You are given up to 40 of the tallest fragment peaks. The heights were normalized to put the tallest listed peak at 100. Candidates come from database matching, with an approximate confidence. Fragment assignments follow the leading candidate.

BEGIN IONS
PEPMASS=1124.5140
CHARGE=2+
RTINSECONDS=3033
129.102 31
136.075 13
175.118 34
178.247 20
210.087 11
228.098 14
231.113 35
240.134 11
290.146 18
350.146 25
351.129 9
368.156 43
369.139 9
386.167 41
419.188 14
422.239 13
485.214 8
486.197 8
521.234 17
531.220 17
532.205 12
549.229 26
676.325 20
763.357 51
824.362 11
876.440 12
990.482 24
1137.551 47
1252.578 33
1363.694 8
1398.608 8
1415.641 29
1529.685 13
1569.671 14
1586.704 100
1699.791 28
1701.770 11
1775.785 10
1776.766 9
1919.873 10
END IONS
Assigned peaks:
y1: 175.118
y2: 290.146
y3: 419.188
y6: 676.325
y7: 763.357
y8: 876.440
y9: 990.482
y10: 1137.551
y11: 1252.578
y12: 1415.641
y13: 1529.685
y14: 1586.704
y15: 1699.791
y17: 1919.873
b2: 228.098
b4: 386.167
b5: 549.229
y12-NH3: 1398.608
y14-NH3: 1569.671
b2-H2O: 210.087
b4-H2O: 368.156
b4-NH3: 369.139
b5-H2O: 531.220
b5-NH3: 532.205
a5: 521.234
imm Y: 136.075
Shortlist:
1) [Acetyl]-ANTGYIGNYDFNISGSIEDR: 75%

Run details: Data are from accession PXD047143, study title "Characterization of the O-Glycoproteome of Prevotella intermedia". The sample was prepared from Prevotella intermedia ATCC 25611 = DSM 20706. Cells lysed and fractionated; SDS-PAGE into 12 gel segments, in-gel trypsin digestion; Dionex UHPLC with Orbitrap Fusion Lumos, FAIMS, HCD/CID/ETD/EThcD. Experimental condition: strain: ATCC 25611. Proteolysis: trypsin. Instrument | Orbitrap Fusion Lumos.